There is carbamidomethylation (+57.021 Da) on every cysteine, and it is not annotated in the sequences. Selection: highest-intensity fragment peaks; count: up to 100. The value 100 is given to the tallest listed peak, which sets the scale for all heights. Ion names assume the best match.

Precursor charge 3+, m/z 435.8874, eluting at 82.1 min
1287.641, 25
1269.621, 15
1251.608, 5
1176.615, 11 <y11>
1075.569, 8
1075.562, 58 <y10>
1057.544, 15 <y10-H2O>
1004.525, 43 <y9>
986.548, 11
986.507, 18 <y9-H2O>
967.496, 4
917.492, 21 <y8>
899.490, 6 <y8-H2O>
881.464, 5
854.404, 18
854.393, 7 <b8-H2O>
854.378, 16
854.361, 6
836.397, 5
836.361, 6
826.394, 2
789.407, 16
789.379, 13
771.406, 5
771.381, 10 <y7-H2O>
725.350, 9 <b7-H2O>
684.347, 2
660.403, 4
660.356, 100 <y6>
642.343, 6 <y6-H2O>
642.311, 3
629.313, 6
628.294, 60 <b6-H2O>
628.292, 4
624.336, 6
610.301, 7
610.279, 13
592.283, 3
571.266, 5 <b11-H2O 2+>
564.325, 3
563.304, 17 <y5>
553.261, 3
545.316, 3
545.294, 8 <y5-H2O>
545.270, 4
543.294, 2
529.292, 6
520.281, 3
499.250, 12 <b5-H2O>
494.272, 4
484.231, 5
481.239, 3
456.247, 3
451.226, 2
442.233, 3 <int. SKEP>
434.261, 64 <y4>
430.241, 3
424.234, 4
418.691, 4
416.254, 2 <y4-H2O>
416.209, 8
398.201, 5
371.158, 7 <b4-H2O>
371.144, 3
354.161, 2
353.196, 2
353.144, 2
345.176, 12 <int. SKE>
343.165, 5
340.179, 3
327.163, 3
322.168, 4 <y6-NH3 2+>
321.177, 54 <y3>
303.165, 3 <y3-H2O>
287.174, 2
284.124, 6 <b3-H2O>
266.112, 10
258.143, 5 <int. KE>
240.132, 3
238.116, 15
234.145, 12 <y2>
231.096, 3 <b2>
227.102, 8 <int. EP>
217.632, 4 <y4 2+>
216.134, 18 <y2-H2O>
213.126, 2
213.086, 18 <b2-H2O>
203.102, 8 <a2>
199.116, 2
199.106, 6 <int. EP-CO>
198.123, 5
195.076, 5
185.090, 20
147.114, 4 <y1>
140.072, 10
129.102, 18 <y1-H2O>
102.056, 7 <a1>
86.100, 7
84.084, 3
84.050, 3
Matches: {"ETASKEPEISSK": 0.99}
Modifications: none
Chemical formula: C54H92N14O23
Precursor error: -4.3 ppm
Bond coverage: 10 of 11
Observed mass: 1304.640 Da

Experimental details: Recorded for this sample: organism: Helicobacter pylori. The sample was digested using trypsin.